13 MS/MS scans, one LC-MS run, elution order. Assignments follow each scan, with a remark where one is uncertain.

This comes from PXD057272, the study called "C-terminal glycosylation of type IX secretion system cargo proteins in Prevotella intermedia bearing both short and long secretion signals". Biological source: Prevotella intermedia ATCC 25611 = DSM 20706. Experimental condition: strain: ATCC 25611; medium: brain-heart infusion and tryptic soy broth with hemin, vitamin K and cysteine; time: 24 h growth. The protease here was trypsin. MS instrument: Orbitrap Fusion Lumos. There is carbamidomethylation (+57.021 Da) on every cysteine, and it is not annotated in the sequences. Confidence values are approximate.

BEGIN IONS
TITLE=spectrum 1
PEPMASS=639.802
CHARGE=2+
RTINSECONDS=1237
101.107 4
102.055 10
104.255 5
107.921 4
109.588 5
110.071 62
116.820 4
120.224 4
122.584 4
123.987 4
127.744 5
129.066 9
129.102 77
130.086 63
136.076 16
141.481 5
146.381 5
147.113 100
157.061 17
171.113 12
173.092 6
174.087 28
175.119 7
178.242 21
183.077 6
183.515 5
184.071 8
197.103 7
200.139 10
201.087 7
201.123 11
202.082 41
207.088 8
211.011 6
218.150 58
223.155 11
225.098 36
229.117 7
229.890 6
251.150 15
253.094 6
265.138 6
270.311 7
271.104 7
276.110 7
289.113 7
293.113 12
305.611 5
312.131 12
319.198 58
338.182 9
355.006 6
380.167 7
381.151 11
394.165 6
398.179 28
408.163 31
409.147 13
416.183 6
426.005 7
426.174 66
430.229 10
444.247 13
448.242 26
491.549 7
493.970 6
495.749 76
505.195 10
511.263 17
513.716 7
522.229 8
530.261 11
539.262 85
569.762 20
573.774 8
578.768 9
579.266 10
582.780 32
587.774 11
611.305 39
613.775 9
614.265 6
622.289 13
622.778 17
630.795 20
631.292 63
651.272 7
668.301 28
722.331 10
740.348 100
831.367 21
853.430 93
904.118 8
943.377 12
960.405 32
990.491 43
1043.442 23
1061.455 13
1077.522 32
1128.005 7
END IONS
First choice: no reliable match

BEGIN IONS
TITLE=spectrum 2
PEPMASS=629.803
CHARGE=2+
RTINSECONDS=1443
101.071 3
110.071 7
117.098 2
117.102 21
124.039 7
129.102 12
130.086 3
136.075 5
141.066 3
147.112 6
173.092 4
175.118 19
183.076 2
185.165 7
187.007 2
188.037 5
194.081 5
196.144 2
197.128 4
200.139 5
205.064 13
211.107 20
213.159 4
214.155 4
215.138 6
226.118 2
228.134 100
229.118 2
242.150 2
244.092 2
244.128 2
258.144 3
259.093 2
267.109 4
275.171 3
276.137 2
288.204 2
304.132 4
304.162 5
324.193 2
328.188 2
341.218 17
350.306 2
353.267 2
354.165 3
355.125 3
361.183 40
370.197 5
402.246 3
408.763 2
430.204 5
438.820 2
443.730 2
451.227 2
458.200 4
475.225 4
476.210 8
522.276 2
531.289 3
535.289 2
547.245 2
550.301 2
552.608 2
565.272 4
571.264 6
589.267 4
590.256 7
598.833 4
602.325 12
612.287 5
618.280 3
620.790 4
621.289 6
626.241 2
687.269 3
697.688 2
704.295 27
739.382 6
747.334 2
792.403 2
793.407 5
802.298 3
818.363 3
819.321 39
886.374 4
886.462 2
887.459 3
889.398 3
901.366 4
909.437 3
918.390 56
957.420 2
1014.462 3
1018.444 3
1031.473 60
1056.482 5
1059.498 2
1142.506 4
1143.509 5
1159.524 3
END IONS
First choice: VQMETPAEPEK - very low
Ion assignments: Q immonium = 101.071 | y1-18 = 129.102 | y1-17 = 130.086 | y1 = 147.112 | a2 = 200.139 | b2-17 = 211.107 | b2 = 228.134 | y2-18 = 258.144 | b5-18 = 571.264 | b5 = 589.267 | prec-18^2 = 620.790 | prec-17^2 = 621.289 | y9-17 = 1014.462 | y9 = 1031.473 | y10-17 = 1142.506 | y10-17 13C = 1143.509 | y10 = 1159.524
Further peaks fit a co-eluting peptide: EAGDFHAENIR/2 at m/z 629.79, with y1 = 175.118 | y2 = 288.204 | y3 = 402.246 | y4 = 531.289 | y5 = 602.325 | y6 = 739.382

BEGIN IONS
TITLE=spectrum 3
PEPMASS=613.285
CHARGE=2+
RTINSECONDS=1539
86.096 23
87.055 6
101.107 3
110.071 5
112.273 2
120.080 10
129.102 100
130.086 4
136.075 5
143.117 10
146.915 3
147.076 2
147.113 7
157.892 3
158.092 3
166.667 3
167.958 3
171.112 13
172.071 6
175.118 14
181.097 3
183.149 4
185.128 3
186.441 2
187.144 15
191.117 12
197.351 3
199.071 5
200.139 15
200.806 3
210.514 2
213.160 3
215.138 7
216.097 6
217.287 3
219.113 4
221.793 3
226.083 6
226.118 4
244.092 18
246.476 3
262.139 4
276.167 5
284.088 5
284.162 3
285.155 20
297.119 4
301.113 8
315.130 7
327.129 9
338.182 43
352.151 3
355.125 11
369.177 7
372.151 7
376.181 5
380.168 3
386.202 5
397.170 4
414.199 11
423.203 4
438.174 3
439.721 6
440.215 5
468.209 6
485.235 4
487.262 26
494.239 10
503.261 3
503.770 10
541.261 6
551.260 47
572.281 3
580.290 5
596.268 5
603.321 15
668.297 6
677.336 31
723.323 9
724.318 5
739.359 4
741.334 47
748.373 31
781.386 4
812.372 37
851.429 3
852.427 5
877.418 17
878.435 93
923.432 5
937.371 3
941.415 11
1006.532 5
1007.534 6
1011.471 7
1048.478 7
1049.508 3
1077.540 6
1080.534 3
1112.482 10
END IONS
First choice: no confident match

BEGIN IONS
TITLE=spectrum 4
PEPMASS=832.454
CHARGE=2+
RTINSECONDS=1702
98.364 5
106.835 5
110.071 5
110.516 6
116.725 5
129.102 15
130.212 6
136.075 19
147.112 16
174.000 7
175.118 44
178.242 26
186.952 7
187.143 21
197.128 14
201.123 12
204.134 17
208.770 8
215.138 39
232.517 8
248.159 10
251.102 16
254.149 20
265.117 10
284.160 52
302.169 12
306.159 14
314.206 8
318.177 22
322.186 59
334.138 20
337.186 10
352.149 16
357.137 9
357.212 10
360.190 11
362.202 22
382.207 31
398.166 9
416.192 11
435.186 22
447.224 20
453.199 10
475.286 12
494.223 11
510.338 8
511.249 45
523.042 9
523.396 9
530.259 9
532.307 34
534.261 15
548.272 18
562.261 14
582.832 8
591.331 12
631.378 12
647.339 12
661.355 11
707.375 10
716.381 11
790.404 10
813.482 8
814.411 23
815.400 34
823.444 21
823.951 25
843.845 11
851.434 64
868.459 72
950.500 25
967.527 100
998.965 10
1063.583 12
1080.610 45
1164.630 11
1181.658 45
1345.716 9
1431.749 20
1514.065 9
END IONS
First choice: unknown

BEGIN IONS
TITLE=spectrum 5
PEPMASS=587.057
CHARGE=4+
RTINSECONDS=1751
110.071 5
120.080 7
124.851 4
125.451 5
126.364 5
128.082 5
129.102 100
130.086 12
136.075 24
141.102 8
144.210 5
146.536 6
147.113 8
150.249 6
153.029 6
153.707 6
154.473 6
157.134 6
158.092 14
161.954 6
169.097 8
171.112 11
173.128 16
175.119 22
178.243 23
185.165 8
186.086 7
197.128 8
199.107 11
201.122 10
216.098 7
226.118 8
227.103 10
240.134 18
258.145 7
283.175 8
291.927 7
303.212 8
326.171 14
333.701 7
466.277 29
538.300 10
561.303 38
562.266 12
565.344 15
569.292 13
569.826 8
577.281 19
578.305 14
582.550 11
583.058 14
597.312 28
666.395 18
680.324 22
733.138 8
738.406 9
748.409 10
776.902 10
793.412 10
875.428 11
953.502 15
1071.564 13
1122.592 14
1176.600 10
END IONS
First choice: no confident match

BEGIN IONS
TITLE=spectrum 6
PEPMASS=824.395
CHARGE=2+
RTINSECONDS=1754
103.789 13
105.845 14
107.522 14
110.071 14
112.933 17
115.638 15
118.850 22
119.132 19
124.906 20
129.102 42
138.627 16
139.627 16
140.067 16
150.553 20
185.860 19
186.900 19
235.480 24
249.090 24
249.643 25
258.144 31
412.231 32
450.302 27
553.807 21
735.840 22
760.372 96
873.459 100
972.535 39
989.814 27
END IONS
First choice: none found

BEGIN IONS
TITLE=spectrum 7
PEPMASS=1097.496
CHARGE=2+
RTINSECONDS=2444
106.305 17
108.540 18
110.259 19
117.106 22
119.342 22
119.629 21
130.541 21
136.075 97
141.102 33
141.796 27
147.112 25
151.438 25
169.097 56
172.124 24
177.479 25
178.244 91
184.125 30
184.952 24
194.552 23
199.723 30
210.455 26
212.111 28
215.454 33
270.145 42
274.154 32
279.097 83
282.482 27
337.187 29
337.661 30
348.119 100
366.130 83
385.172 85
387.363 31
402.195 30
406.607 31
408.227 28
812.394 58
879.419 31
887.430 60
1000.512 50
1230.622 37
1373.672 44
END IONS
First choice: unknown

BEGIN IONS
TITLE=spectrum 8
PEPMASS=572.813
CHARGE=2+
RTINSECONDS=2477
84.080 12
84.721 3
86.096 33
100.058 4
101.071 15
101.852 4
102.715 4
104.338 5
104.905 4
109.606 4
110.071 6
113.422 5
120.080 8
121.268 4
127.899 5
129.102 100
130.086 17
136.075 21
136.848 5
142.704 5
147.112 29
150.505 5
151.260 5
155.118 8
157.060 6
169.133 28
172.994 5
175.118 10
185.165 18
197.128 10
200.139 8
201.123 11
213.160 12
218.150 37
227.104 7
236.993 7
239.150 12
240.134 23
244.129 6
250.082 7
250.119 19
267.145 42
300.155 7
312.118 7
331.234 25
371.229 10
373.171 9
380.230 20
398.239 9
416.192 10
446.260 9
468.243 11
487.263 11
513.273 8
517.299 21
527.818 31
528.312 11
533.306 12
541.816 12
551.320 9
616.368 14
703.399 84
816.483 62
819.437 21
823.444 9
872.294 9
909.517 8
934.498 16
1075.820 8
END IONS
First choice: no confident match

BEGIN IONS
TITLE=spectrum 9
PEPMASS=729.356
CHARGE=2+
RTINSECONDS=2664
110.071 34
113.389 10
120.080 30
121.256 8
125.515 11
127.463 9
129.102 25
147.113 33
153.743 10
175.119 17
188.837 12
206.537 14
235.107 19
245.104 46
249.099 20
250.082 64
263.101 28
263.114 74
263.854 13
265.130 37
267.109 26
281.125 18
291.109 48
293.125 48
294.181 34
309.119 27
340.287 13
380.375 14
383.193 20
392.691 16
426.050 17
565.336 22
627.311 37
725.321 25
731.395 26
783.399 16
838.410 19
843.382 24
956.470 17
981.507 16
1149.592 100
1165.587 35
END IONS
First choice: no reliable match

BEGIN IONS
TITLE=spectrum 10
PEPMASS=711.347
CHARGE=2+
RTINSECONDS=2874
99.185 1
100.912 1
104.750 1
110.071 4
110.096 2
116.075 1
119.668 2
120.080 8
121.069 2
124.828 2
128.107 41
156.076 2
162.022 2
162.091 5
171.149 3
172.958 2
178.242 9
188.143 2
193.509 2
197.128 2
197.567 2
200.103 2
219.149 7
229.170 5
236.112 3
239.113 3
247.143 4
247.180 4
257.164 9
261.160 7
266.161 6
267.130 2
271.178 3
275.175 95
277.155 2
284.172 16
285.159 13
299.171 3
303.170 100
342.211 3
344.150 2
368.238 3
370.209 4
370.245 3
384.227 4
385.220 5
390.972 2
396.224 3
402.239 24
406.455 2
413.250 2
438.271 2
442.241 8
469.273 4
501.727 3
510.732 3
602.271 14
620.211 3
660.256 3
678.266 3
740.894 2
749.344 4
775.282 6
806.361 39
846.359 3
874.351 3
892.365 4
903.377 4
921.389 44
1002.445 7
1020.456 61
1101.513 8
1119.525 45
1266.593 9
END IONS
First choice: unknown

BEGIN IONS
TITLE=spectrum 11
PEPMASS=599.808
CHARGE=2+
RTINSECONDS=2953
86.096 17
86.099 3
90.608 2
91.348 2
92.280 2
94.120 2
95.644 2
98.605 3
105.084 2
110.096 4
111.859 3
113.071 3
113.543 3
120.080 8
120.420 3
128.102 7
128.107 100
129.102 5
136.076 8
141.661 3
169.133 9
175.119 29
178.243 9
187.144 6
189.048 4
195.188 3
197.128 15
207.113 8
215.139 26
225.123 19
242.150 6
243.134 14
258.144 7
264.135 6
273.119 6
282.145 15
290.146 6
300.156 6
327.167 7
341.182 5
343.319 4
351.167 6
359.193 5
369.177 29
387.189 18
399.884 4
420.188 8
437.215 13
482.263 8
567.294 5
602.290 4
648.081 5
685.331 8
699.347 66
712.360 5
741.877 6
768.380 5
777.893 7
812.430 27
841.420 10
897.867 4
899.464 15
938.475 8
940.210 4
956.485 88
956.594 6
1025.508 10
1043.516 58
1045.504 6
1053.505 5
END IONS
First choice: no peptide assigned

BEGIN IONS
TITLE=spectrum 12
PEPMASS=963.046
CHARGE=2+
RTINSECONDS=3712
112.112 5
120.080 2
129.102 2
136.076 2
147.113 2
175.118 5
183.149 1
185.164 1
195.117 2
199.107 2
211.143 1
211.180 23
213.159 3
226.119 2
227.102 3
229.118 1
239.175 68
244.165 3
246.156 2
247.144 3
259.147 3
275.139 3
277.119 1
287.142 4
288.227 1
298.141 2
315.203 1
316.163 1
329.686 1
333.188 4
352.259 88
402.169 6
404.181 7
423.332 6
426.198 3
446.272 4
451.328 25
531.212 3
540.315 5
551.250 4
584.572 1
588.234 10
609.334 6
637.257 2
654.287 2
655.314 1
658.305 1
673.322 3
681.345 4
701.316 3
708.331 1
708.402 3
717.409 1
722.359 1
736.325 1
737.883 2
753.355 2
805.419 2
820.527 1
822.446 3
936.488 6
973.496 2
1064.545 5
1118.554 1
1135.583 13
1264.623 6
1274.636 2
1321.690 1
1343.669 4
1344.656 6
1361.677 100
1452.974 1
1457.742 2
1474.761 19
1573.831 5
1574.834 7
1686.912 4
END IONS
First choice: unassigned

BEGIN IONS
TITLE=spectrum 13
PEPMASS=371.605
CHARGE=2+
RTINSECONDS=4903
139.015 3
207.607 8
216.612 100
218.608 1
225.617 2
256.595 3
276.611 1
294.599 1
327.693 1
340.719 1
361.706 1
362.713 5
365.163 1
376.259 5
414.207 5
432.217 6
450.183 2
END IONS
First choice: no peptide assigned